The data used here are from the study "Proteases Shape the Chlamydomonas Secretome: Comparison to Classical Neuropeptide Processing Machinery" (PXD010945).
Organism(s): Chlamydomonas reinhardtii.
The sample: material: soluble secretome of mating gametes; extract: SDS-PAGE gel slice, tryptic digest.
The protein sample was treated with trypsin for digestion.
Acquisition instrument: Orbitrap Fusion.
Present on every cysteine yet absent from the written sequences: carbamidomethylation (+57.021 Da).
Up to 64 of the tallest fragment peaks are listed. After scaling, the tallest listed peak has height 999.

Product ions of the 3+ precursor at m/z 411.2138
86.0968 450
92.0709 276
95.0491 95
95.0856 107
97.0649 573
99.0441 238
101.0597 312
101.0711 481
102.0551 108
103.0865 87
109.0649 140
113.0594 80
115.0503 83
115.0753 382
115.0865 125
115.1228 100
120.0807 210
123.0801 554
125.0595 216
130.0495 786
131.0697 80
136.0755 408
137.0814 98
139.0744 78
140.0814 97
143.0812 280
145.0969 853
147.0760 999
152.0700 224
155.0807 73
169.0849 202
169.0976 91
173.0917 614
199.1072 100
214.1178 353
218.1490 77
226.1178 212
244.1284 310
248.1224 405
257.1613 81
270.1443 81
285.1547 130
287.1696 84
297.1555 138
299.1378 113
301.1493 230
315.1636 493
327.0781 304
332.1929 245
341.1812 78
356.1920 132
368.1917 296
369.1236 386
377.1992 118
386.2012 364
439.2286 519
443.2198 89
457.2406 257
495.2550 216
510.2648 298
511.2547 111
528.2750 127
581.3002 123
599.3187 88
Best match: TAAAAAAATAAAATQ
How sure: high
Precursor mass error: -0.7 ppm
Explained intensity: 54%
Bonds covered: 9 of 14
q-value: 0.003
From protein: Glutathione S-transferase (CHLRE_15g636800v5, A0A2K3CWI8)
Species: Chlamydomonas reinhardtii
Order taken from the database: T1-A2, T9-A13
Labelled peaks: 101.0711: immonium Q | 115.0865: int AA-28 | 130.0495: y1-17 | 143.0812: int AA | 145.0969: a2 | 147.0760: y1 | 155.0807: b2-18 | 173.0917: b2 | 214.1178: int AAA | 226.1178: b3-18 | 244.1284: b3 | 248.1224: y2 | 285.1547: int AAAA | 287.1696: a4 | 297.1555: b4-18 | 301.1493: y3-18 | 315.1636: b4 | 368.1917: b5-18 | 386.2012: b5 | 439.2286: b6-18 | 443.2198: y5-18 | 457.2406: b6 | 510.2648: b7-18 | 528.2750: b7 | 581.3002: b8-18 | 599.3187: b8